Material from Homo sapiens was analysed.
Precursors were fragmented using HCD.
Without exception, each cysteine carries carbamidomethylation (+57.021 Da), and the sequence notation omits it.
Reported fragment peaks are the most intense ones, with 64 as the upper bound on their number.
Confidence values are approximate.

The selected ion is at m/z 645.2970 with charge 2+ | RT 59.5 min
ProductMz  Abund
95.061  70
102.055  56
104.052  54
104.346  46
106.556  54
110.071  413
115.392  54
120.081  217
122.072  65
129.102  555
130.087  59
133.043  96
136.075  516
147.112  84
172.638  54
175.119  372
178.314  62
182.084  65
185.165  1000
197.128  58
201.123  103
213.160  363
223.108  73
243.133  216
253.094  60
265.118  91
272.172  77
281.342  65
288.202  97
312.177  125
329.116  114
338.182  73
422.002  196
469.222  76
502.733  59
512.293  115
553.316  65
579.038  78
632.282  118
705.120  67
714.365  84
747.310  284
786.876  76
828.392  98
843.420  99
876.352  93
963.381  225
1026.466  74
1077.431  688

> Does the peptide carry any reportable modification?
No, nothing to report.

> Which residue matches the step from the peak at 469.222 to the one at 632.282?
A residue mass of 163.063, that of tyrosine (Y), matches the observed gap of 163.060.

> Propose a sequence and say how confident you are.
IVNSEDYMYR
Assignment confidence: confident

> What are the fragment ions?
y1+ = 175.119; y2+ = 338.182; y3+ = 469.222; y4+ = 632.282; y5+ = 747.310; y6+ = 876.352; y7+ = 963.381; y8+ = 1077.431; b2+ = 213.160; a2+ = 185.165; imm. E = 102.055; imm. M = 104.052; imm. Y = 136.075

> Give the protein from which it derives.
Paired amphipathic helix protein Sin3b (SIN3B, O75182), residues 1068 to 1077.